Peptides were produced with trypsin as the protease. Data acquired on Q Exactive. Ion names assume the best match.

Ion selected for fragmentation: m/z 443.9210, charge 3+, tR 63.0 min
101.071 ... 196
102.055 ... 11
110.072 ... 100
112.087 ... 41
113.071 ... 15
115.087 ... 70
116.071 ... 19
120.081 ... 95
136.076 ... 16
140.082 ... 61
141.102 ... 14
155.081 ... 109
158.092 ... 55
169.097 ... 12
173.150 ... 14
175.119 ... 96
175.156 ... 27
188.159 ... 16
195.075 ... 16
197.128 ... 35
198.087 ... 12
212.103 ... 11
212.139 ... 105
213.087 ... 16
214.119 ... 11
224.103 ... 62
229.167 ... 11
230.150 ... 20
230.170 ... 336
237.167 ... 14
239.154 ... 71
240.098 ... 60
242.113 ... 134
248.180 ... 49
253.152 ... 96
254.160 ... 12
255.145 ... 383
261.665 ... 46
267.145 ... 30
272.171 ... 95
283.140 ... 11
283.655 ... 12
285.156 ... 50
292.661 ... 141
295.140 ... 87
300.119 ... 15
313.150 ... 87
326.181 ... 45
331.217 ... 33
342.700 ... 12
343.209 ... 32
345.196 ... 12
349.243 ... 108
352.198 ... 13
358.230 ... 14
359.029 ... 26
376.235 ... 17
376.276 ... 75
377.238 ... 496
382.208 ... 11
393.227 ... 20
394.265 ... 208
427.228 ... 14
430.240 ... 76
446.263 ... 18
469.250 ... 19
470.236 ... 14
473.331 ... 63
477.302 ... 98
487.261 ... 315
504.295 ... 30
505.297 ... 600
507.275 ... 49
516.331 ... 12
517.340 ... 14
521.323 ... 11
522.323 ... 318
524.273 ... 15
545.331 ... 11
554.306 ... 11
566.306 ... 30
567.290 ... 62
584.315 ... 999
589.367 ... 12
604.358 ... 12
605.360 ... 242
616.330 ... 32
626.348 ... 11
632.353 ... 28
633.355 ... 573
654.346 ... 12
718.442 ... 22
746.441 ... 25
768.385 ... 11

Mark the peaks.
y1: 175.119
y2: 272.171
y3: 343.209
y4: 430.240
y5: 487.261
y6: 584.315
y6(2+): 292.661
b1: 377.238
b2: 505.297
b3: 633.355
b4: 746.441
y1-NH3: 158.092
y2-H2O: 254.160
y2-NH3: 255.145
y3-NH3: 326.181
y5-H2O: 469.250
y5-NH3: 470.236
y6-H2O: 566.306
y6-NH3: 567.290
y6-H2O(2+): 283.655
b3-NH3: 616.330
a1: 349.243
a2: 477.302
a3: 605.360
a4: 718.442
int(AP-CO): 141.102
int(PG): 155.081
int(AP): 169.097
int(PGS-H2O): 224.103
int(PGS): 242.113
int(PGSA): 313.150
imm(Q): 101.071
imm(R-NH3): 112.087
imm(F): 120.081
intact tag: 230.170

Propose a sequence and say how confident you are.
1. [TMT6plex]-FQQIPGSAPR [99%]

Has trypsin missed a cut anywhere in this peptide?
Zero missed sites.

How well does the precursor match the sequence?
The deviation from the calculated m/z of 443.9207 is +0.6 ppm.

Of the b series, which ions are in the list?
b1, b2, b3 and b4.